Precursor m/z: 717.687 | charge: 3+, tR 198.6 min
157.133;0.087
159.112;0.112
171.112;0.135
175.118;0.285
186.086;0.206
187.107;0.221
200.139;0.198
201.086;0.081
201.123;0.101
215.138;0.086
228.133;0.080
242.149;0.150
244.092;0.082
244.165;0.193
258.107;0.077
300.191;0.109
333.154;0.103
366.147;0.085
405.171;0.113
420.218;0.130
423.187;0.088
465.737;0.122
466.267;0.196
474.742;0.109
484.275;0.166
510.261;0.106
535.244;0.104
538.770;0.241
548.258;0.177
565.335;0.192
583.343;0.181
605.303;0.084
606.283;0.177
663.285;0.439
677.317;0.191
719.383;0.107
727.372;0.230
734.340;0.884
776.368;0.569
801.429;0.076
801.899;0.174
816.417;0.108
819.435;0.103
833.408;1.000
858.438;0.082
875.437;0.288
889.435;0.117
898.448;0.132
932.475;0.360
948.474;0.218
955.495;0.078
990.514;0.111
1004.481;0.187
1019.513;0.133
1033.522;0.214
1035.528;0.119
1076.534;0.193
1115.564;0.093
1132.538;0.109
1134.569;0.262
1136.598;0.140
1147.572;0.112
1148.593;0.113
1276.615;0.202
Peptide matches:
#1 YRD[Carbamidomethyl]ILTEAGAEVLDNQMR (35%)
#2 [Carbamidomethyl]-YRDILTEAGAEVLDNQMR (15%)
Neutral mass: 2150.039 Da
Fragment annotation, taking the likeliest candidate: y1 at 175.118, EAG internal at 258.107, b7-18(2+) at 465.737, b7(2+) at 474.742, b8(2+) at 510.261, b9(2+) at 538.770, y4 at 548.258, b4 at 605.303, y5 at 663.285, y6 at 776.368, b6-18 at 801.429, b6 at 819.435, y7 at 875.437, b7 at 948.474, y8 at 1004.481, b8 at 1019.513, b9 at 1076.534, y10 at 1132.538, b10 at 1147.572, b11 at 1276.615

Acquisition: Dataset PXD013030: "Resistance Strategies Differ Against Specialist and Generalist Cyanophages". Conditions of this sample: organism: Synechococcus; treatment: cyanophage infection. The peptides come from proteins digested with trypsin. Run on Q Exactive, fragmented with HCD.